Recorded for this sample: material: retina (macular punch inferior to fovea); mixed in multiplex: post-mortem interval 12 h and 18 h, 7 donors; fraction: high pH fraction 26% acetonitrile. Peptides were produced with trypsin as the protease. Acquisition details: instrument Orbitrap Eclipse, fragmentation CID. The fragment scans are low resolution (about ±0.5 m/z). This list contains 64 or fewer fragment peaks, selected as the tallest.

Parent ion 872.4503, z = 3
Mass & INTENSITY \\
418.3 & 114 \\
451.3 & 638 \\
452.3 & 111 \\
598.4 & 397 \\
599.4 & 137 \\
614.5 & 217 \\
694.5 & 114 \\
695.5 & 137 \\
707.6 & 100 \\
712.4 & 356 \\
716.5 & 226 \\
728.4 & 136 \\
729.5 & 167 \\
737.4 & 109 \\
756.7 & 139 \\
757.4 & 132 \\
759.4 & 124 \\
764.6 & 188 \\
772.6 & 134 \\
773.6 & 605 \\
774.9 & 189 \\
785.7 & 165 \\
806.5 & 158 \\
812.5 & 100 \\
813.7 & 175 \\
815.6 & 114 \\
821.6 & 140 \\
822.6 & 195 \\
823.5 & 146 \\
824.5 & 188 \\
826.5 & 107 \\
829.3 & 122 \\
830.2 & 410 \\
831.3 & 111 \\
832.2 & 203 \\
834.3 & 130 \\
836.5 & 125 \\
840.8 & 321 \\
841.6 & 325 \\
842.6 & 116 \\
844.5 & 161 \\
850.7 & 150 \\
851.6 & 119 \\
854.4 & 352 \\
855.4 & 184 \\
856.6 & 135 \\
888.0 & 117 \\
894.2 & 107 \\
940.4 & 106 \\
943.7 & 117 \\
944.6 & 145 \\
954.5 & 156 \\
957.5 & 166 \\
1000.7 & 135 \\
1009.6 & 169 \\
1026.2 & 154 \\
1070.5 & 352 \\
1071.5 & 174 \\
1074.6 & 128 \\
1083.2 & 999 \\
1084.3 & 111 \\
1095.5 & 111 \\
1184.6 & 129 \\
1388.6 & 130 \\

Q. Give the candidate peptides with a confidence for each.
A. LLENEETQINGFC[+57.0215]IIENFK[+304.2071] (high)

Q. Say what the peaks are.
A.
mz,ion
451.3,y1
452.3,y1 iso1
598.4,y2
614.5,y7++
712.4,y3
716.5,y9++
728.4,b6
773.6,y10++
774.9,b13++
822.6,b14-H2O++
824.5,y4-NH3
830.2,y11++
841.6,y4
842.6,y4 iso1
888.0,b15++
894.2,y12++
940.4,b8-NH3
943.7,b16-H2O++
944.6,y13++
954.5,y5
957.5,b8
1070.5,b9
1071.5,b9 iso1
1083.2,b18++
1184.6,b10
1388.6,b12

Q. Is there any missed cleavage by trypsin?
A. None present.

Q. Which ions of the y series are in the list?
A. y1, y2, y3, y4, y5, y7, y9, y10, y11, y12 and y13.